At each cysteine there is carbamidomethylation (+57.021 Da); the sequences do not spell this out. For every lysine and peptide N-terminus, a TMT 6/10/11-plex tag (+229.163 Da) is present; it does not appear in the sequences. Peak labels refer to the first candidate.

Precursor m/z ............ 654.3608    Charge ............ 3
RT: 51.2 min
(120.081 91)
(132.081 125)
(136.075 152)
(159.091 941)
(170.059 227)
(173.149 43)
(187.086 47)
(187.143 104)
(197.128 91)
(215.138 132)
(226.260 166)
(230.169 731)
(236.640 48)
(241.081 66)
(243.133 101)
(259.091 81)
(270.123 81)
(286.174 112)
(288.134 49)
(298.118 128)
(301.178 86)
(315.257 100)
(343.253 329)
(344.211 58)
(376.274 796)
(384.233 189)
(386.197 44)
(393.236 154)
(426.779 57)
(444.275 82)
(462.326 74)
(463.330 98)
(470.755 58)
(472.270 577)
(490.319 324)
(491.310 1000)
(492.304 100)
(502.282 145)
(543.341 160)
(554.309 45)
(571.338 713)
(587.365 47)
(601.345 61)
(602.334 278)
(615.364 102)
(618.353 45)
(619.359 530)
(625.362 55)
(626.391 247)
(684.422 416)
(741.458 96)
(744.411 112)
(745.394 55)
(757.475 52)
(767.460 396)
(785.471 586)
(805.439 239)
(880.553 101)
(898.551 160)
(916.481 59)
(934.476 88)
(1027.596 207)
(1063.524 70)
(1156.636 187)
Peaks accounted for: 376.274 = y1 +K; 619.359 = y3 +QD; 805.439 = y4 +W; 934.476 = y5 +E; 1063.524 = y6 +E; 344.211 = b1 +N; 472.270 = b2 +Q; 571.338 = b3 +V; 684.422 = b4 +L; 785.471 = b5 +T; 898.551 = b6 +L; 1027.596 = b7 +E; 1156.636 = b8 +E; 601.345 = y3-H2O; 602.334 = y3-NH3; 301.178 = y3-H2O 2+; 554.309 = b3-NH3; 767.460 = b5-H2O; 444.275 = a2; 543.341 = a3; 757.475 = a5; 187.143 = int(LT-CO); 197.128 = int(LT-H2O); 215.138 = int(LT); 241.081 = int(EE-H2O); 243.133 = int(LE); 259.091 = int(EE); 159.091 = Imm-W; 230.169 = intact tag
Top hit: NQVLTLEEWQDK
Confidence: 0.99
Could also be: none close
Theoretical neutral mass: 1960.0671 Da; Share of listed intensity explained: 62%; Protein: Thiopurine S-methyltransferase (TPMT, P51580); Residues: 21-32

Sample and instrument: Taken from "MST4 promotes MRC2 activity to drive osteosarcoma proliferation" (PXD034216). The sample was sourced from Homo sapiens. Recorded for this sample: strain: SaOS-2; material: osteosarcoma cells; tmt mix: MST4 overexpression and empty vector control, three replicates each. Enzyme used for proteolysis: trypsin. Acquisition details: instrument Orbitrap Fusion, fragmentation HCD.